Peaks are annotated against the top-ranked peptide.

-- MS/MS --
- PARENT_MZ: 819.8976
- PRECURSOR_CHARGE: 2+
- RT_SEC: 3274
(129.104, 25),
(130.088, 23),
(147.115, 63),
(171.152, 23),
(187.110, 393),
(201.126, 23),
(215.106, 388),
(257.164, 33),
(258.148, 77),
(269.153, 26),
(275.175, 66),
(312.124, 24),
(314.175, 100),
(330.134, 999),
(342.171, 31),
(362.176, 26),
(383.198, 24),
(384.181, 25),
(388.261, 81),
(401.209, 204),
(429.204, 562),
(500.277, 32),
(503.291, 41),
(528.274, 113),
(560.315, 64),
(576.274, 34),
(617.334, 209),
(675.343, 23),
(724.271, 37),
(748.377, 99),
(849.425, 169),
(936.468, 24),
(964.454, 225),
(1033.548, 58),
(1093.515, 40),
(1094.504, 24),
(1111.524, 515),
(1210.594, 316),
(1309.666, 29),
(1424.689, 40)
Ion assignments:
* 147.115 = y1+ +K
* 275.175 = y2+ +Q
* 388.261 = y3+ +I
* 503.291 = y4+ +D
* 560.315 = y5+ +G
* 617.334 = y6+ +G
* 748.377 = y7+ +M
* 849.425 = y8+ +T
* 964.454 = y9+ +D
* 1111.524 = y10+ +F
* 1210.594 = y11+ +V
* 1309.666 = y12+ +V
* 1424.689 = y13+ +D
* 215.106 = b2+ +DV
* 330.134 = b3+ +D
* 429.204 = b4+ +V
* 528.274 = b5+ +V
* 675.343 = b6+ +F
* 129.104 = y1-H2O+
* 130.088 = y1-NH3+
* 257.164 = y2-H2O+
* 258.148 = y2-NH3+
* 1093.515 = y10-H2O+
* 1094.504 = y10-NH3+
* 312.124 = b3-H2O+
* 187.110 = a2+
* 401.209 = a4+
* 500.277 = a5+
* 314.175 = int VDV
* 362.176 = int VFD
Match: DVDVVFDTMGGDIQK
Reliability: 99%
Mods: none
Error: +12.2 ppm
Explained intensity: 94%
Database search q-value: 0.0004

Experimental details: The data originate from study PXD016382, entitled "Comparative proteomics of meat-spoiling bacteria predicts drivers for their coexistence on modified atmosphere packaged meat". Sample details: material: bacterial cells; medium: meat simulation medium; time: exponential growth phase. Enzyme: trypsin. Mass spectrometer Q Exactive HF-X, fragmentation HCD.